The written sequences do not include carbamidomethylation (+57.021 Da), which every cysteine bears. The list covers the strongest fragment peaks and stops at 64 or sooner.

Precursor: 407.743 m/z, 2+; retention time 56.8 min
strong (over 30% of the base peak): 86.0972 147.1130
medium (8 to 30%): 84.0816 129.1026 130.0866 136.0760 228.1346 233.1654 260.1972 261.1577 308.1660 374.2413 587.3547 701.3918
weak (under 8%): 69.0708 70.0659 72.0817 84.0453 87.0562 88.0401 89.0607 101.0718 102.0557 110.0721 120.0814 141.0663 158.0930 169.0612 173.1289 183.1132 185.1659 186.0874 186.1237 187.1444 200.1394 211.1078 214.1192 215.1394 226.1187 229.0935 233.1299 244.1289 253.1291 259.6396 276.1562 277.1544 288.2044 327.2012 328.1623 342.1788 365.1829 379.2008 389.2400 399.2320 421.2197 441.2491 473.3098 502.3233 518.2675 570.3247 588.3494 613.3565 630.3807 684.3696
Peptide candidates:
1. INNVLNK - 99%
Elemental formula: C35H63N11O11 | Share of listed intensity explained: 69% | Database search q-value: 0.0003 | Source protein: Nucleolar GTP-binding protein 1 (NOG1, Q02892) | Species: Saccharomyces cerevisiae | Order not fixed by the main ion series: none
Explained peaks: immonium V at 72.0817; immonium K-NH3 at 84.0816; immonium L/I at 86.0972; immonium N at 87.0562; y1-H2O at 129.1026; y1-NH3 at 130.0866; y1 at 147.1130; int NV-CO at 186.1237; a2 at 200.1394; b2-NH3 at 211.1078; int NV at 214.1192; b2 at 228.1346; int NN at 229.0935; y2-NH3 at 244.1289; y2 at 261.1577; int NVL at 327.2012; int NNV at 328.1623; b3 at 342.1788; y3 at 374.2413; precursor-NH3^2+ at 399.2320; b4 at 441.2491; y4 at 473.3098; y5-NH3 at 570.3247; y5 at 587.3547; y6-NH3 at 684.3696; y6 at 701.3918

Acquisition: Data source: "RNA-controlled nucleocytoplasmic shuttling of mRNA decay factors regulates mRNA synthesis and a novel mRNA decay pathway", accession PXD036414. The specimen is from Saccharomyces cerevisiae. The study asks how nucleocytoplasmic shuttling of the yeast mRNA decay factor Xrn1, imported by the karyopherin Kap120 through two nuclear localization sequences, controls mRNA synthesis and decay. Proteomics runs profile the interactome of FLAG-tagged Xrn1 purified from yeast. Recorded for this sample: treatment: anti-FLAG pull-down (bait Xrn1-FLAG); extract: SDS-PAGE in-gel tryptic digest. Protease used: trypsin. Fragment spectra were generated by HCD and measured on Q Exactive.